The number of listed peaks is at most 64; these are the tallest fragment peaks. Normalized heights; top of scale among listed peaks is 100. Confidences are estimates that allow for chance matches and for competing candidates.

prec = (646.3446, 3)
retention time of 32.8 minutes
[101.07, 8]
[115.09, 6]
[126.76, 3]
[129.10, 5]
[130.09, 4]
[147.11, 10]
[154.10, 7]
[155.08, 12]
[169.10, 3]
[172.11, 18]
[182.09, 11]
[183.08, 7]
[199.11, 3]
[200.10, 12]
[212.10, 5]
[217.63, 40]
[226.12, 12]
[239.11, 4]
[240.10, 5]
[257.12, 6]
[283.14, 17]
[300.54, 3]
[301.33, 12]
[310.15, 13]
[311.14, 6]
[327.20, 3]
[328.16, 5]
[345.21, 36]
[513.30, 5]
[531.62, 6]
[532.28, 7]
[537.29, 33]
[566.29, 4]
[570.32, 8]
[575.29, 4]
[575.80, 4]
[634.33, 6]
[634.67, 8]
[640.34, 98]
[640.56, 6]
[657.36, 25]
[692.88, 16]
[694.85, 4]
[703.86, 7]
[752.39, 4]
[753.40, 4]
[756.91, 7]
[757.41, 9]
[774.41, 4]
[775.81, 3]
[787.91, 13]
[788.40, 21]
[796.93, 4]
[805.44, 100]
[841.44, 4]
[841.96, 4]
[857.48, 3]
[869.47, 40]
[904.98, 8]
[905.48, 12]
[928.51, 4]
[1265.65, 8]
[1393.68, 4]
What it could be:
  QAGAPQATRQASISGPAPTK [99%]
Formula: C81H137N27O28
Calculated mass: 1936.0126 Da
Backbone bonds with an ion: 13 of 19
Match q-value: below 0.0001
Peak labels:
147.11,y1 +K
345.21,y3 +PT
513.30,y5 +PA
570.32,y6 +G
657.36,y7 +S
857.48,y9 +SI
928.51,y10 +A
692.88,y14++
756.91,y15++ +Q
805.44,y16++ +P
869.47,y18++ +GA
904.98,y19++ +A
200.10,b2 +QA
257.12,b3 +G
328.16,b4 +A
129.10,y1-H2O
130.09,y1-NH3
327.20,y3-H2O
753.40,y8-NH3
182.09,b2-H2O
183.08,b2-NH3
239.11,b3-H2O
240.10,b3-NH3
310.15,b4-H2O
311.14,b4-NH3
575.29,b12-H2O++
703.86,b15-H2O++
752.39,b16-H2O++
787.91,b17-H2O++
788.40,b17-NH3++
101.07,a1
172.11,a2
640.34,precursor-H2O+++
155.08,internal GP
169.10,internal AP
199.11,internal PT
226.12,internal PQ
757.41,y15++ 13C
905.48,y19++ 13C

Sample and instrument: This sample is of Mus musculus origin. The sample: strain: C57BL/10J; extract: SDS lysate, MED FASP LysC and trypsin digest. Proteolysis was carried out with trypsin. Run on Q Exactive HF, fragmented with HCD.